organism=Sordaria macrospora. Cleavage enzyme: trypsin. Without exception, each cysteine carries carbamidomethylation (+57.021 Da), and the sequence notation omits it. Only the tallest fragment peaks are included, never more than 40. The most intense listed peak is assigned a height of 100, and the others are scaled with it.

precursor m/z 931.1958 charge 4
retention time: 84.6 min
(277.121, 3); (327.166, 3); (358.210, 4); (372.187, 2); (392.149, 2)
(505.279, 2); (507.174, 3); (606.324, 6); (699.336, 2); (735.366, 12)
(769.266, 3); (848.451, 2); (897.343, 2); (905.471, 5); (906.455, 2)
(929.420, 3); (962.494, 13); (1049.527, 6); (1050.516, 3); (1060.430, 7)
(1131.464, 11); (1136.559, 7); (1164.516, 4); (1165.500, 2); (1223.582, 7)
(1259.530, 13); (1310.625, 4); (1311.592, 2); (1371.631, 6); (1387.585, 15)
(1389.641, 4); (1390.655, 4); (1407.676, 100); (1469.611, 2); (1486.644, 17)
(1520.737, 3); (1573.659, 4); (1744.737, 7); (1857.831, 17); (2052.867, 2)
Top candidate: M[Dioxidation]LDDFDKYAQQVSGNIGSSLIPSSSSGGIETFNPK
ID confidence: high
Modified residues: dioxidation on M1
Molecular formula: C160H249N41O59S
Monoisotopic mass: 3720.7465 Da
Error: +2.0 ppm
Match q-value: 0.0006
Taxon: Sordaria macrospora
Identified fragments: {"b2": 277.12, "y3": 358.21, "int QVSG": 372.19, "b3": 392.15, "y4": 505.28, "b4": 507.17, "y5": 606.32, "y6": 735.37, "b6": 769.27, "y7": 848.45, "y8": 905.47, "b16 2+": 929.42, "y9": 962.49, "y10": 1049.53, "b8": 1060.43, "b9": 1131.46, "y11": 1136.56, "y12": 1223.58, "b10": 1259.53, "y13": 1310.63, "b26-H2O 2+": 1371.63, "b11": 1387.59, "y14-NH3": 1390.66, "y14": 1407.68, "b12-NH3": 1469.61, "b12": 1486.64, "b15": 1744.74, "b16": 1857.83}